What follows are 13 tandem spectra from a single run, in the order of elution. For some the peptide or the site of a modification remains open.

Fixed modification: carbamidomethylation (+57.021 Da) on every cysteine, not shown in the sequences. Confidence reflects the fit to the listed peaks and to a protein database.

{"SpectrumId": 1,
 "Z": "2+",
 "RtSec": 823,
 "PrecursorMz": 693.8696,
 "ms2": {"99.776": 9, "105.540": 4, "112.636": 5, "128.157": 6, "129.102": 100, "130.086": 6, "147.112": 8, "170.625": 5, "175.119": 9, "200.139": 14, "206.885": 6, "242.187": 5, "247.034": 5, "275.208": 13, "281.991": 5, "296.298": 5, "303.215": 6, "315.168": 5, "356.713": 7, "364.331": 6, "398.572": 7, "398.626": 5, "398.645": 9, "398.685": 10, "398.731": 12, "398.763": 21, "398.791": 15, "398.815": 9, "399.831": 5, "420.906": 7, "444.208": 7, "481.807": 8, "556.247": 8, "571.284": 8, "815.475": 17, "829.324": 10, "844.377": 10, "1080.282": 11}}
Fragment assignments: {"y1": 147.11, "y2": 275.21, "y8": 815.48, "b2": 200.14, "b3": 315.17, "b4": 444.21, "y1-H2O": 129.10, "y1-NH3": 130.09, "b8-H2O^2": 398.69}
Candidate peptides:
1) AKDEQGANNAIKK	95%

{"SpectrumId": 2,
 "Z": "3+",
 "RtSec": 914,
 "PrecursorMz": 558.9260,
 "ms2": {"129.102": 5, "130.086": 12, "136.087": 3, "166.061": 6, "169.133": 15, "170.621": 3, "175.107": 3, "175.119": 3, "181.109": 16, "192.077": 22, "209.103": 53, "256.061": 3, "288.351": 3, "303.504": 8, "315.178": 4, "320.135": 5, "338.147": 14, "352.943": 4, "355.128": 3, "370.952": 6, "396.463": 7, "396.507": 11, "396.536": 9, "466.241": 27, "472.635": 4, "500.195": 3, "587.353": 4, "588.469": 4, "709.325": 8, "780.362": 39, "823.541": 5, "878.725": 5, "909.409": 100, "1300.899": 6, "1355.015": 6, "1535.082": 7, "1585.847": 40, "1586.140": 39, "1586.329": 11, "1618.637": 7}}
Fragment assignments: nothing assigned
Candidate peptides: none found

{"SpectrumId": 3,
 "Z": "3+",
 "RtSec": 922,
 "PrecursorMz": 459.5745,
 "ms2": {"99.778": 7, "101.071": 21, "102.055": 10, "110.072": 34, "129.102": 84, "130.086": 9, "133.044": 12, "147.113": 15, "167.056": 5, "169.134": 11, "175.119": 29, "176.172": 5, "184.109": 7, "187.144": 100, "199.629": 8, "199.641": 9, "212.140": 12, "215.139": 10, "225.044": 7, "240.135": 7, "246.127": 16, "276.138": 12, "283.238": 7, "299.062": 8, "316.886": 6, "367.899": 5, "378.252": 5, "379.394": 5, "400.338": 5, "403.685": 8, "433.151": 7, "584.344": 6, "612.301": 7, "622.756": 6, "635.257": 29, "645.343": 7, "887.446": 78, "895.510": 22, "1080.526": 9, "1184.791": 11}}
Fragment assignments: nothing assigned
Candidate peptides: unassigned

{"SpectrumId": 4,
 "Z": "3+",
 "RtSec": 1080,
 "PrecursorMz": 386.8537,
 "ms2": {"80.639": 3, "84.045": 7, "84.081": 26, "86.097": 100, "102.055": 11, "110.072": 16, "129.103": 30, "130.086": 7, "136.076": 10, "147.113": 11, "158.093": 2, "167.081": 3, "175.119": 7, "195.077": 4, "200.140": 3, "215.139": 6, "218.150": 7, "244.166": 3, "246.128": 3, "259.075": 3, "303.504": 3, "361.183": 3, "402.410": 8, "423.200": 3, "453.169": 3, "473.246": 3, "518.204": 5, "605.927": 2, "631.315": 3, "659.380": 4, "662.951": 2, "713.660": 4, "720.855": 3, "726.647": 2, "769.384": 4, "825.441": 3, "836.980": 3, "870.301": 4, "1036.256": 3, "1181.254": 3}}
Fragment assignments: nothing assigned
Candidate peptides: no reliable match

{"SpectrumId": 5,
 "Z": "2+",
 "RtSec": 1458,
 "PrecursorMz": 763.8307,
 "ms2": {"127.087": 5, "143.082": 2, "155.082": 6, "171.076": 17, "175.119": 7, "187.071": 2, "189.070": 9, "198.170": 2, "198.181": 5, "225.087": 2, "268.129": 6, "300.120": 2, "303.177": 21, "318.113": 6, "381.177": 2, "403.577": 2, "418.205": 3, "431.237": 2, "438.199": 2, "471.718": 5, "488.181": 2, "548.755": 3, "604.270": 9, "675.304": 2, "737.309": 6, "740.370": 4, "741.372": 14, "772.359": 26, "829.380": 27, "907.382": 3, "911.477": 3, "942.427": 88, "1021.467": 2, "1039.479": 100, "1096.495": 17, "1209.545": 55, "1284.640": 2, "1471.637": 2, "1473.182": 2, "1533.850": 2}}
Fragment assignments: nothing assigned
Candidate peptides: no reliable match

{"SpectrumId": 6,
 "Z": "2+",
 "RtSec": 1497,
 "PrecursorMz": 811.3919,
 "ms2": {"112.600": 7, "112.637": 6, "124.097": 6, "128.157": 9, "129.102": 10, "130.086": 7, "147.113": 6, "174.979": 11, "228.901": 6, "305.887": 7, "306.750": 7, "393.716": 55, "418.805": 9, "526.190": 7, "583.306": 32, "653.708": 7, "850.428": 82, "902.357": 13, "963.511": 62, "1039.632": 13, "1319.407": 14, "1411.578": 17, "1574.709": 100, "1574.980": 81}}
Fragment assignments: nothing assigned
Candidate peptides: no peptide assigned

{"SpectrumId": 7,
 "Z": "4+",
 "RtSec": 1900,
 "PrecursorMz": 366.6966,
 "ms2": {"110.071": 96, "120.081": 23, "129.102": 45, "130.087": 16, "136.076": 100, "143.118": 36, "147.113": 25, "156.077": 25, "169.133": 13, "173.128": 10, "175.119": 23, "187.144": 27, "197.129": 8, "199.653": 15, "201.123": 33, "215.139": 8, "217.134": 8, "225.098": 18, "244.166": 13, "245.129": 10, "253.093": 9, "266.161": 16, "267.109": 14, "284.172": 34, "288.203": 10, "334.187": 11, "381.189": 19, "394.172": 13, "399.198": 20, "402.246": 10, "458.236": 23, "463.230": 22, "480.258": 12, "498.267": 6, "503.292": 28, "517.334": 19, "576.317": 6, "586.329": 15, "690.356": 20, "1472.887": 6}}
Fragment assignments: nothing assigned
Candidate peptides: no peptide assigned

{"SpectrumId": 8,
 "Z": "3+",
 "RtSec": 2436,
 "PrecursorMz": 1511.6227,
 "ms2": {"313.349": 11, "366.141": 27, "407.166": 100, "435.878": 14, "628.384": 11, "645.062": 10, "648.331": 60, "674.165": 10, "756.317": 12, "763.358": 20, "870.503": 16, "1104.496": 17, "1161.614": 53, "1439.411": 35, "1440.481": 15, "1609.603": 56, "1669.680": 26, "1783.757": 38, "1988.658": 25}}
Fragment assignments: nothing assigned
Candidate peptides: no confident match

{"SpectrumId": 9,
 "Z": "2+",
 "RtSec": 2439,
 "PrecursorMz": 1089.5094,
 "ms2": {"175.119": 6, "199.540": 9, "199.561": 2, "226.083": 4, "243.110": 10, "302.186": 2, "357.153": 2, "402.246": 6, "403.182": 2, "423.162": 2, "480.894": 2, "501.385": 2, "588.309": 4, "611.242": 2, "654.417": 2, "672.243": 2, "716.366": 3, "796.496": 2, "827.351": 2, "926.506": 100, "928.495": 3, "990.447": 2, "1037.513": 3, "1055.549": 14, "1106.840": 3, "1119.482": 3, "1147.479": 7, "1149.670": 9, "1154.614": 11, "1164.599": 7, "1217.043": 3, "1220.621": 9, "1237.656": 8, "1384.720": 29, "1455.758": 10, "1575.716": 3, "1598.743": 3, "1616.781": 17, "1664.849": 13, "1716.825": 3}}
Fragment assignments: nothing assigned
Candidate peptides: none found

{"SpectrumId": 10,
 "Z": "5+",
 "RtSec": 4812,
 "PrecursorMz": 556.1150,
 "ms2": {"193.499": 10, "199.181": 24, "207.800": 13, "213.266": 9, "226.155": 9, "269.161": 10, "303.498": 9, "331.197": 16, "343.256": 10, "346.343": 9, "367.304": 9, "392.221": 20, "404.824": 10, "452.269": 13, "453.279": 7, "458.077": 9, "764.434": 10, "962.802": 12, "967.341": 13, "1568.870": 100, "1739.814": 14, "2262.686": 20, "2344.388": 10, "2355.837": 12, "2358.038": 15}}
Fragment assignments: nothing assigned
Candidate peptides: no peptide assigned

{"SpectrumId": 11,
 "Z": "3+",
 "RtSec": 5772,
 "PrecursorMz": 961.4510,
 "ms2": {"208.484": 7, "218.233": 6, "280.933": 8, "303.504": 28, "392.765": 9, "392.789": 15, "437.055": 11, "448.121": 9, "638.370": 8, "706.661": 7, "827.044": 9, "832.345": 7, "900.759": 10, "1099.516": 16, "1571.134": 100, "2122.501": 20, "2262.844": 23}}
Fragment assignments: nothing assigned
Candidate peptides: no reliable match

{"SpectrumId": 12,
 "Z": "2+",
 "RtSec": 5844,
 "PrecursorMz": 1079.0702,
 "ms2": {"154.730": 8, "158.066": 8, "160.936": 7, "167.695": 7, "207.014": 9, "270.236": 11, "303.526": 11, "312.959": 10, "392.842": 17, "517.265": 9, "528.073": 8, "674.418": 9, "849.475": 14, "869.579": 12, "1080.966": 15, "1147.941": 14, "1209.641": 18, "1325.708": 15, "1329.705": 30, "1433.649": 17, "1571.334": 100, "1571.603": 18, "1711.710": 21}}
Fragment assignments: nothing assigned
Candidate peptides: unidentified

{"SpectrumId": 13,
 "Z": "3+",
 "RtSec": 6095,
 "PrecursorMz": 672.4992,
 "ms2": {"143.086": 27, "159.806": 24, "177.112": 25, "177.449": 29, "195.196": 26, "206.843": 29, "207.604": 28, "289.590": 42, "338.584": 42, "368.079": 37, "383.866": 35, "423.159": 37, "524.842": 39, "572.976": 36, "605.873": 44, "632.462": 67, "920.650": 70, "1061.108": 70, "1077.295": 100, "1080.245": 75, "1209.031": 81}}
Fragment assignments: nothing assigned
Candidate peptides: no peptide assigned

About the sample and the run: Organism: Schistosoma mansoni. Sample details: material: esophageal fragment; time: adult, 45 days after mouse infection. The protease used was trypsin.